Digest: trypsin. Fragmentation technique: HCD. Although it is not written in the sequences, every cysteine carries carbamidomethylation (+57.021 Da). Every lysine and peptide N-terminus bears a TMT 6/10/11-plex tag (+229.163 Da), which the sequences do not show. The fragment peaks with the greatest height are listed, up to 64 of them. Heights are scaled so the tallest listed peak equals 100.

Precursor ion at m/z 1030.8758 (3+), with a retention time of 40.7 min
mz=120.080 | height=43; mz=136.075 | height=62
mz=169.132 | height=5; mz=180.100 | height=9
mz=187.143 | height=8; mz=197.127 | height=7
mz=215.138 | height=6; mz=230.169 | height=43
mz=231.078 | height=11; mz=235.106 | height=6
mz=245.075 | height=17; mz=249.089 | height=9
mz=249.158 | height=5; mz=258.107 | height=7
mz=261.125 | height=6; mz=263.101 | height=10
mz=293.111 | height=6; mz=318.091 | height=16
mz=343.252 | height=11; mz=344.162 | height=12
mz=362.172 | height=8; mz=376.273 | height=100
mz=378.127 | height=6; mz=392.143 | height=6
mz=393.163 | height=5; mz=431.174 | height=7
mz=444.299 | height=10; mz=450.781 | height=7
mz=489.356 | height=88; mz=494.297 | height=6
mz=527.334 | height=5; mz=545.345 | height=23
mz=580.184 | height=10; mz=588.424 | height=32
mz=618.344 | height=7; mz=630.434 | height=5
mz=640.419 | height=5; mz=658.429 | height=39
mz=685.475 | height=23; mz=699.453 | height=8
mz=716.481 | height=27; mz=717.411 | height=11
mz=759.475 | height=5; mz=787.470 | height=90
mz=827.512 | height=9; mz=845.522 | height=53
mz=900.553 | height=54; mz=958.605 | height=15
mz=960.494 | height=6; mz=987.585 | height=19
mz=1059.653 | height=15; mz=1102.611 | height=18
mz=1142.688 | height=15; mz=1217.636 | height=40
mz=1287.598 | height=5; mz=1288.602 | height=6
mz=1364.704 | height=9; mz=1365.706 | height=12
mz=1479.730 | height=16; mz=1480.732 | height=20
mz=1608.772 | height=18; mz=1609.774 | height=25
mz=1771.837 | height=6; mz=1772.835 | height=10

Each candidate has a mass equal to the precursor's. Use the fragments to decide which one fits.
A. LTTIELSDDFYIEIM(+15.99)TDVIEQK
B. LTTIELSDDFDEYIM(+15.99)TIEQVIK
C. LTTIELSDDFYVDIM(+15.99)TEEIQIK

Choice B, LTTIELSDDFDEYIM(+15.99)TIEQVIK.

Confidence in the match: 99%
Ions assigned: 376.273 = y_1; 489.356 = y_2; 588.424 = y_3; 716.481 = y_4; 845.522 = y_5; 958.605 = y_6; 1059.653 = y_7; 343.252 = b_1; 444.299 = b_2; 545.345 = b_3; 658.429 = b_4; 787.470 = b_5; 900.553 = b_6; 987.585 = b_7; 1102.611 = b_8; 1217.636 = b_9; 1364.704 = b_10; 1479.730 = b_11; 1608.772 = b_12; 1771.837 = b_13; 699.453 = y_4-NH3; 827.512 = y_5-H2O; 1142.688 = y_8-CH4SO; 527.334 = b_3-H2O; 640.419 = b_4-H2O; 630.434 = a_4; 759.475 = a_5; 187.143 = internal-TI-CO; 197.127 = internal-TI-H2O; 215.138 = internal-TI; 231.078 = internal-M(+15.99)T-H2O; 235.106 = internal-DF-CO; 245.075 = internal-DE; 249.089 = internal-M(+15.99)T; 258.107 = internal-EQ; 261.125 = internal-IM(+15.99); 263.101 = internal-DF; 293.111 = internal-EY; 318.091 = internal-SDD; 344.162 = internal-IM(+15.99)T-H2O; 362.172 = internal-IM(+15.99)T; 378.127 = internal-DDF; 392.143 = internal-FDE; 431.174 = internal-LSDD; 120.080 = Imm-F; 136.075 = Imm-Y; 230.169 = whole tag; 1365.706 = b_10 M+1; 1480.732 = b_11 M+1; 1609.774 = b_12 M+1; 1772.835 = b_13 M+1
Likely co-fragmented peptide: TVGMVAGDEESYEVFADLFDPVIK (3+), giving 618.344 = b_4; 685.475 = y_4; 717.411 = b_5; 960.494 = b_8